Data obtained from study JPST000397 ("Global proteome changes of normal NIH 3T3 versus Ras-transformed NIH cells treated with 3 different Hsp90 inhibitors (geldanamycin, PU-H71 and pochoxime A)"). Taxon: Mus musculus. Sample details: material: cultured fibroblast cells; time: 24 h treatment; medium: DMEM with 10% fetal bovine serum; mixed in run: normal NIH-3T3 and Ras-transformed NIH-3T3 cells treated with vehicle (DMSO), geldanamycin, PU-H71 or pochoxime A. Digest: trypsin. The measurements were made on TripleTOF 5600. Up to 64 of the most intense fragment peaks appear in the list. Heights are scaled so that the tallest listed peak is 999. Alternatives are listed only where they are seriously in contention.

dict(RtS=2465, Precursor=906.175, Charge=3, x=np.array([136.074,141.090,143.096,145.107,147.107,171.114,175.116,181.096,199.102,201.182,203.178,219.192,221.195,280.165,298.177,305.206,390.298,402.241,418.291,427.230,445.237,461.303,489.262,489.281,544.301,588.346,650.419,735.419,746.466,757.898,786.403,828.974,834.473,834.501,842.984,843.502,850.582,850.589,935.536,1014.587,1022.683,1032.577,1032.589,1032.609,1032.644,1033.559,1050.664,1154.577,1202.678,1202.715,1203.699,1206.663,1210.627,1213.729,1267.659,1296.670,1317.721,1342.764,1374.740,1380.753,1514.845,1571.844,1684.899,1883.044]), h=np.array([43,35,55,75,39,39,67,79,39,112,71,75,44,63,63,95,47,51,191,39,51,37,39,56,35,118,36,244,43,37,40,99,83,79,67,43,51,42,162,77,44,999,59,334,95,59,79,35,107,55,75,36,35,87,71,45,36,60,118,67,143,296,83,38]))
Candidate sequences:
- (+304.21)-IK(+304.21)AEYEGDGIPTVFVSVAGR - firm, 99%
Modified residues: an iTRAQ 8-plex tag on the N-terminus and an iTRAQ 8-plex tag on K2
Molecular formula: C109[13C]14H198N30[15N]2O36
Theoretical neutral mass: 2715.5057 Da
Share of listed intensity explained: 42%
Protein match: Bifunctional phosphoribosylaminoimidazole carboxylase/phosphoribosylaminoimidazole succinocarboxamide synthetase (Paics, Q9DCL9)
Precursor neutral mass: 2715.503 Da
Stretches of unproven order: A3-E4, V17-G19
Marked peaks: 136.074 imm(Y); 175.116 y1; 280.165 internal PTV-H2O; 298.177 internal PTV; 390.298 a1; 402.241 y4; 418.291 b1; 489.281 y5; 588.346 y6; 735.419 y7; 834.473 y8; 842.984 b10++; 850.589 b2; 935.536 y9; 1014.587 y10-H2O; 1022.683 a4; 1032.589 y10; 1050.664 b4; 1202.678 y12; 1213.729 b5; 1317.721 y13; 1342.764 b6; 1374.740 y14; 1514.845 b8; 1571.844 b9; 1883.044 b12